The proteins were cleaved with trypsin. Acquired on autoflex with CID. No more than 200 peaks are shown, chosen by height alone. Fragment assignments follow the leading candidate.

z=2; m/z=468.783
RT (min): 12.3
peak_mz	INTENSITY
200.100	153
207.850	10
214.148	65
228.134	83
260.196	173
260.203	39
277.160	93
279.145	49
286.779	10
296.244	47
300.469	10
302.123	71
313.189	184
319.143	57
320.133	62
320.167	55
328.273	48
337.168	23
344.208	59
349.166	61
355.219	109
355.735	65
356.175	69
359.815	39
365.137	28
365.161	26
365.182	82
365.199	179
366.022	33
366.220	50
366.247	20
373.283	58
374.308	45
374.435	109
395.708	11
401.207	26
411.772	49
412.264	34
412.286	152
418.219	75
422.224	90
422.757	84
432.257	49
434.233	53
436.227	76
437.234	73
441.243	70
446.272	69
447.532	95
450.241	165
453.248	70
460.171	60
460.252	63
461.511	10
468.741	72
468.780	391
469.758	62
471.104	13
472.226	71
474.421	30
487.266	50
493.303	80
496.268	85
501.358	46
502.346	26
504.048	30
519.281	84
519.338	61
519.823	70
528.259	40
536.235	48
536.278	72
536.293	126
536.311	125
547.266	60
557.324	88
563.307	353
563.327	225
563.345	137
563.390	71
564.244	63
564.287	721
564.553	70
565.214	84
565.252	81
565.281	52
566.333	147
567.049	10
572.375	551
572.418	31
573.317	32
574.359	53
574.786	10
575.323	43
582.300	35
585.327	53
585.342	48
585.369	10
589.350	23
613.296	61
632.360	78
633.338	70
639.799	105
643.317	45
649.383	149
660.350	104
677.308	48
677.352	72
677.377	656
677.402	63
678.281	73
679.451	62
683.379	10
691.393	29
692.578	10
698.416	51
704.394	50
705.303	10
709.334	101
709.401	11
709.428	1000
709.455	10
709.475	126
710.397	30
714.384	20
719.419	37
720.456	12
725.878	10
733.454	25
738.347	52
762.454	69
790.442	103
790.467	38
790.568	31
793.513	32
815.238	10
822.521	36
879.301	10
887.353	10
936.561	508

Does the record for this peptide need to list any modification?
Yes. Modification list: carbamidomethylation on the N-terminus.

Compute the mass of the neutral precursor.
935.551 Da, i.e. (m/z − 1.00728) × 2.

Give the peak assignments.
y(2) +LK 260.196
y(3) +L 373.283
y(5) +AQ 572.375
y(6) +H 709.428
y(6)++ 355.219
y(7) +L 822.521
b(2) +[+57.0215]-GL 228.134
b(3) +H 365.199
b(4) +A 436.227
b(5) +Q 564.287
b(6) +L 677.377
b(7) +L 790.467
b(4)-H2O 418.219
b(5)-NH3 547.266
b(6)-NH3 660.350
a(5) 536.293
precursor++ 468.780
precursor 936.561
AQL internal 313.189

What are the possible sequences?
[+57.0215]-GLHAQLLK (confidence 0.90)

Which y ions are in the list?
y2, y3, y5, y6 and y7.

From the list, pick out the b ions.
b2, b3, b4, b5, b6 and b7.

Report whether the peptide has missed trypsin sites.
None were missed.

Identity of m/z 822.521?
You are looking at y(7) at m/z 822.521, which corresponds to the last 7 residues (LHAQLLK), charge 1+.